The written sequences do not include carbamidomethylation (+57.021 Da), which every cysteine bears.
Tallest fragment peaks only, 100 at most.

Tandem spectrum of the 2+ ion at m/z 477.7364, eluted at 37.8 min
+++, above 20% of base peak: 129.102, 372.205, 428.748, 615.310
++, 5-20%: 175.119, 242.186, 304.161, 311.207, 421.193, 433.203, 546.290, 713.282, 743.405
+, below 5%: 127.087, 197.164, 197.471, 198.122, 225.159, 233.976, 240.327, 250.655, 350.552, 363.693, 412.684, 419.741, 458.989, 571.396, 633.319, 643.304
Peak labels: 175.119: y1, 225.159: b2-NH3, 242.186: b2, 304.161: y2, 311.207: b3-H3PO4, 372.205: y6-H3PO4^2, 412.684: y6-NH3^2, 421.193: y6^2, 428.748: precursor-H3PO4^2, 433.203: y3, 546.290: y4, 615.310: y5-H3PO4, 713.282: y5, 743.405: y6-H3PO4
Plausible peptides:
1. LKS[Phospho]IEER [strong]
2. LKS[Phospho]LEER [very weak]
Leucine and isoleucine cannot be told apart here.
Calculated monoisotopic mass: 953.4583 Da | Bonds covered: 6 of 6 | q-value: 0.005

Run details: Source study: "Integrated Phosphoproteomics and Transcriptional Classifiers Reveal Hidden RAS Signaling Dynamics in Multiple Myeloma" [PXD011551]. In terms of species, the sample is from Homo sapiens. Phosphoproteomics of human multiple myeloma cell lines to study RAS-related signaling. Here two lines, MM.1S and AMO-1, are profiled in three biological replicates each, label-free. The sample: health: multiple myeloma; strain: MM.1S; extract: phosphopeptide enrichment (Fe3+-IMAC). Enzyme used for proteolysis: trypsin. The spectra come from Q Exactive Plus, and fragmentation was by HCD.